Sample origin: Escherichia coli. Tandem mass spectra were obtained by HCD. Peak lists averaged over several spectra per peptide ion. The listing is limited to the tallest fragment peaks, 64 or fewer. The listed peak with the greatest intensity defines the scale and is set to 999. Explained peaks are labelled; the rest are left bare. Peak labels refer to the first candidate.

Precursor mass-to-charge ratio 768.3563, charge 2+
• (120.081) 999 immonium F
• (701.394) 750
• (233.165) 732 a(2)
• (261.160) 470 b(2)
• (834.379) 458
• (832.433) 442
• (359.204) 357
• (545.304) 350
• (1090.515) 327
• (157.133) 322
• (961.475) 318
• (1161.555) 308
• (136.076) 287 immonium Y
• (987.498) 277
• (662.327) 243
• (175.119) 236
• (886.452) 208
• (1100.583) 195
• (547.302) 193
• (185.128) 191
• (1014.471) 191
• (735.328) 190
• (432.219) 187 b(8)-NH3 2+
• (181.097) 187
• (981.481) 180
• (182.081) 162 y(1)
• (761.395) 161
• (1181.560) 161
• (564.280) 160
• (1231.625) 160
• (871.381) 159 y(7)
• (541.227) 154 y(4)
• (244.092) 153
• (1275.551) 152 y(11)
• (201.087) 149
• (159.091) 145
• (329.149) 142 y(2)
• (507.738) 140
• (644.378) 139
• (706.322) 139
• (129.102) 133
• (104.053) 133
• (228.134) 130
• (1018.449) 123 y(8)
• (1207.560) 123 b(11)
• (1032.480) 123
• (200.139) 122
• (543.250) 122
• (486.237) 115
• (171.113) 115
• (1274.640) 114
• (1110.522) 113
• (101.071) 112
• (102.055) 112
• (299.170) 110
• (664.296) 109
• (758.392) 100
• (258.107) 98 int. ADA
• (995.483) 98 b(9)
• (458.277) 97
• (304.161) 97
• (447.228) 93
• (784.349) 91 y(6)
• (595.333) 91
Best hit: LFADAFSKDPDFY (0.99)
Mods: none
Calculated monoisotopic mass: 1534.6980 Da
Organism: Escherichia coli